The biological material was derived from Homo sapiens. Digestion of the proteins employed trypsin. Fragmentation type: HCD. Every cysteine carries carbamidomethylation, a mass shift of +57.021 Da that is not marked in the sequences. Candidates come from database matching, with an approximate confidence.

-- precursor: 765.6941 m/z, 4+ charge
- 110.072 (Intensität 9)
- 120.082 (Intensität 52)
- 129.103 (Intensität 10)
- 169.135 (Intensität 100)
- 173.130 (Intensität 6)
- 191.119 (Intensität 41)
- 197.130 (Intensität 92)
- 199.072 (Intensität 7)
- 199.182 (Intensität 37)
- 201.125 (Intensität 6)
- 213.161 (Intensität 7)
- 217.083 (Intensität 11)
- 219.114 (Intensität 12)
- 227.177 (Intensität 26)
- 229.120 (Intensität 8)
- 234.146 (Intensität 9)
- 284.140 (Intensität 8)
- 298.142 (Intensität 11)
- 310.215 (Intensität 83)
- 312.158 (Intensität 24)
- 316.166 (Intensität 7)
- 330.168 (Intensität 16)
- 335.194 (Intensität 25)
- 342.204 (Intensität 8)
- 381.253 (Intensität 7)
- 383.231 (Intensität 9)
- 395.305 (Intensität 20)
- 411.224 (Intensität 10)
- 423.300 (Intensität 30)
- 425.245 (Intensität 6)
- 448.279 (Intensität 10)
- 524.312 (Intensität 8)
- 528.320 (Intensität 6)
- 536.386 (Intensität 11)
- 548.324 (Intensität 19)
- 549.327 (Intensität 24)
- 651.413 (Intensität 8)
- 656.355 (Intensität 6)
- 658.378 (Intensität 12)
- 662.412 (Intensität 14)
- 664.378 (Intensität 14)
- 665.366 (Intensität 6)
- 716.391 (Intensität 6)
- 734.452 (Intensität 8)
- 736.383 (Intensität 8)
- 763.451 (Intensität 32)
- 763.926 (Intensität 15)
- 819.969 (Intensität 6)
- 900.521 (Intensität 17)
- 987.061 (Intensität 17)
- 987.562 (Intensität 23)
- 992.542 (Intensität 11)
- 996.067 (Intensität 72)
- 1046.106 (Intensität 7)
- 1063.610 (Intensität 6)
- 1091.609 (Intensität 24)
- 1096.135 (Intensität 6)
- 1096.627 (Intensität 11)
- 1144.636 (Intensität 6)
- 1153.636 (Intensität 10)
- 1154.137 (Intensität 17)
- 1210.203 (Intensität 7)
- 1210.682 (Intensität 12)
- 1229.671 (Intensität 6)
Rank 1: AFPVLLLDTVPWYLRLYVHTLTITSK 0.99
Mods: none | Chemical formula: C149H231N33O36 | Intensity explained: 50% | Bonds covered: 11 of 25 | Source protein: GPI-anchor transamidase component PIGT (PIGT, Q969N2) | Protein positions: 380-405 | Organism: Homo sapiens | Measured neutral mass: 3058.747 Da | Order not fixed by the main ion series: A1-F2, V4-L5, D8-V10, P11-V18, H19-T20, S25-K26
Interpreted peaks:
- 110.072 (Intensität 9) <H immonium>
- 120.082 (Intensität 52) <F immonium>
- 129.103 (Intensität 10) <y1-H2O>
- 169.135 (Intensität 100) <n/a>
- 173.130 (Intensität 6) <n/a>
- 191.119 (Intensität 41) <a2>
- 197.130 (Intensität 92) <n/a>
- 199.072 (Intensität 7) <n/a>
- 199.182 (Intensität 37) <n/a>
- 201.125 (Intensität 6) <n/a>
- 213.161 (Intensität 7) <n/a>
- 217.083 (Intensität 11) <n/a>
- 219.114 (Intensität 12) <b2>
- 227.177 (Intensität 26) <n/a>
- 229.120 (Intensität 8) <n/a>
- 234.146 (Intensität 9) <y2>
- 284.140 (Intensität 8) <n/a>
- 298.142 (Intensität 11) <n/a>
- 310.215 (Intensität 83) <int PVL>
- 312.158 (Intensität 24) <int LDT-H2O>
- 316.166 (Intensität 7) <b3>
- 330.168 (Intensität 16) <int LDT>
- 335.194 (Intensität 25) <y3>
- 342.204 (Intensität 8) <int LLD>
- 381.253 (Intensität 7) <n/a>
- 383.231 (Intensität 9) <n/a>
- 395.305 (Intensität 20) <n/a>
- 411.224 (Intensität 10) <n/a>
- 423.300 (Intensität 30) <int PVLL>
- 425.245 (Intensität 6) <n/a>
- 448.279 (Intensität 10) <y4>
- 524.312 (Intensität 8) <n/a>
- 528.320 (Intensität 6) <b5>
- 536.386 (Intensität 11) <int PVLLL>
- 548.324 (Intensität 19) <n/a>
- 549.327 (Intensität 24) <y5>
- 651.413 (Intensität 8) <int PVLLLD>
- 656.355 (Intensität 6) <n/a>
- 658.378 (Intensität 12) <n/a>
- 662.412 (Intensität 14) <y6>
- 664.378 (Intensität 14) <y16+++>
- 665.366 (Intensität 6) <n/a>
- 716.391 (Intensität 6) <int PWYLR>
- 734.452 (Intensität 8) <n/a>
- 736.383 (Intensität 8) <n/a>
- 763.451 (Intensität 32) <n/a>
- 763.926 (Intensität 15) <n/a>
- 819.969 (Intensität 6) <n/a>
- 900.521 (Intensität 17) <y8>
- 987.061 (Intensität 17) <y16-H2O++>
- 987.562 (Intensität 23) <y16-H2O++ 13C>
- 992.542 (Intensität 11) <n/a>
- 996.067 (Intensität 72) <y16++>
- 1046.106 (Intensität 7) <n/a>
- 1063.610 (Intensität 6) <n/a>
- 1091.609 (Intensität 24) <n/a>
- 1096.135 (Intensität 6) <n/a>
- 1096.627 (Intensität 11) <n/a>
- 1144.636 (Intensität 6) <y10-H2O>
- 1153.636 (Intensität 10) <y19++>
- 1154.137 (Intensität 17) <y19++ 13C>
- 1210.203 (Intensität 7) <n/a>
- 1210.682 (Intensität 12) <n/a>
- 1229.671 (Intensität 6) <n/a>